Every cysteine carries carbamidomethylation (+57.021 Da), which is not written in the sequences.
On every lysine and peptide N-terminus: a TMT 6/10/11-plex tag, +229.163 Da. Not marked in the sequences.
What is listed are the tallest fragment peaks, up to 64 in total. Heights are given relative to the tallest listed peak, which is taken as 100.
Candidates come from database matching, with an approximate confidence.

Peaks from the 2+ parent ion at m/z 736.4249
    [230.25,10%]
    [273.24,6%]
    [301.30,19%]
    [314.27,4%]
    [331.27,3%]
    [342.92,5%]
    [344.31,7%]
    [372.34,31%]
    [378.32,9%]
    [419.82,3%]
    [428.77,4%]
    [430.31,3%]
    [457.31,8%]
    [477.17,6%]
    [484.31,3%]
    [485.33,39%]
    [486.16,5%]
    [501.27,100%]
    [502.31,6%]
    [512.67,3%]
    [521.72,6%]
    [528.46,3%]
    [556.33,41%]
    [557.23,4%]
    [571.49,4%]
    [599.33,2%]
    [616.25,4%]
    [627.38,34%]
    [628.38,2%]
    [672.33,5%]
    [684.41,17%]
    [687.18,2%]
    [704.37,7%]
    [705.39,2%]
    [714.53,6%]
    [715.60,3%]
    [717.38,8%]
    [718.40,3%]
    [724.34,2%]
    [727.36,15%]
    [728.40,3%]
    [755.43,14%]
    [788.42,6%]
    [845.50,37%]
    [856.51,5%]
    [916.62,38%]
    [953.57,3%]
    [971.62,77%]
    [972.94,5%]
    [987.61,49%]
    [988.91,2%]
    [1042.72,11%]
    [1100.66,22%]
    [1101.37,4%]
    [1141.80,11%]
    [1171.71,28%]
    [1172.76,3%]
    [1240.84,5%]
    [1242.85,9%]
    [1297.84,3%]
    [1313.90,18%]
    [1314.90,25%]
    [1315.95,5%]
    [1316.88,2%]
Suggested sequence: AALAAGATDAVVGR (secure, 99%)
PTMs: only the fixed ones; Chemical formula: C60[13C]4H111N18[15N]O20; Calculated mass: 1470.8357 Da; Precursor error: -0.3 ppm; Cleavages seen: 13 of 13; Protein match: formate--tetrahydrofolate ligase (PAPYR_5119, A0ABQ8ULD5); Residues: 522-535; Order not fixed by the main ion series: none
Identified fragments:
y3+: 331.27
y4+: 430.31
y5+: 501.27
y6+: 616.25
y7+: 717.38
y8+: 788.42
y9+: 845.50
y10+: 916.62
y11+: 987.61
y12+: 1100.66
y13+: 1171.71
b1+: 301.30
b2+: 372.34
b3+: 485.33
b4+: 556.33
b5+: 627.38
b6+: 684.41
b7+: 755.43
b8+: 856.51
b9+: 971.62
b10+: 1042.72
b11+: 1141.80
b12+: 1240.84
b13+: 1297.84
y3-NH3+: 314.27
y5-NH3+: 484.31
b9-H2O+: 953.57
a1+: 273.24
a2+: 344.31
a3+: 457.31
a4+: 528.46
precursor-H2O++: 727.36
b3+ M+1: 486.16
y5+ M+1: 502.31
b4+ M+1: 557.23
b5+ M+1: 628.38
y7+ M+1: 718.40
y13+ M+1: 1172.76

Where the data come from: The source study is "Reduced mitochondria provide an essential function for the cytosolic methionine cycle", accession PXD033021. The sample was taken from Paratrimastix pyriformis. The sample: material: cells; tmt channels: differential centrifugation subcellular fractions (LOPIT). The protease here was trypsin. The mass spectrometer used was Orbitrap Fusion, with CID as the fragmentation method. Low-resolution MS/MS; allow 0.5 m/z on fragment masses.